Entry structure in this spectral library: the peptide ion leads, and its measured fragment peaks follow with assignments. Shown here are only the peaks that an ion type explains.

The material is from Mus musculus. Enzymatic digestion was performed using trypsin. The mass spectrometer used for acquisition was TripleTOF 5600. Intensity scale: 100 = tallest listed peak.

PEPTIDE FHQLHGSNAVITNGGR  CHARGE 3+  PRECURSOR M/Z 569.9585
- 110.072|68 immonium H
- 120.082|18 immonium F
- 175.119|20 y1
- 195.088|15 int. HG
- 257.137|35 a2
- 267.123|15 b2-18
- 272.132|13 y3-17
- 285.140|45 b2
- 372.191|18 int. SNAV
- 396.167|15 b3-17
- 403.203|28 y4
- 413.202|21 b3
- 504.250|100 y5
- 617.345|68 y6
- 716.417|17 y7
- 720.367|15 b6
- 789.371|17 b7-18
- 921.436|57 b8
- 988.528|20 y10
- 992.483|52 b9
- 1045.542|16 y11
Est. probability: 99%

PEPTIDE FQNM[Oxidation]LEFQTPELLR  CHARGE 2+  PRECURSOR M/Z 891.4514
- 120.081|55 immonium F
- 175.120|28 y1
- 276.133|62 b2
- 390.184|31 b3
- 627.377|48 y5
- 728.434|36 y6
- 1003.551|100 y8
- 1054.484|28 b8
- 1132.619|59 y9
- 1245.670|48 y10
Est. probability: 99%

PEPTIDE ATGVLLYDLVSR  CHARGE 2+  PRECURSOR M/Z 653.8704
- 136.075|12 immonium Y
- 145.096|6 a2
- 155.080|14 b2-18
- 173.091|6 b2
- 175.119|10 y1
- 199.180|12 int. LL-28
- 201.121|7 int. DL-28
- 212.103|37 b3-18
- 227.175|10 int. LL
- 229.117|9 int. DL
- 230.114|13 b3
- 258.145|10 int. TGV
- 262.151|8 y2
- 270.180|12 int. GVL
- 279.097|10 int. YD
- 301.187|32 a4
- 329.178|8 b4
- 361.216|8 y3
- 392.182|34 int. LYD
- 474.299|61 y4
- 505.264|10 int. LLYD
- 572.301|6 y5-17
- 589.329|29 y5
- 618.351|6 y11^2
- 734.391|6 y6-18
- 752.387|77 y6
- 847.477|5 y7-18
- 865.467|56 y7
- 960.551|5 y8-18
- 978.561|100 y8
- 1134.635|13 y10
Est. probability: 99%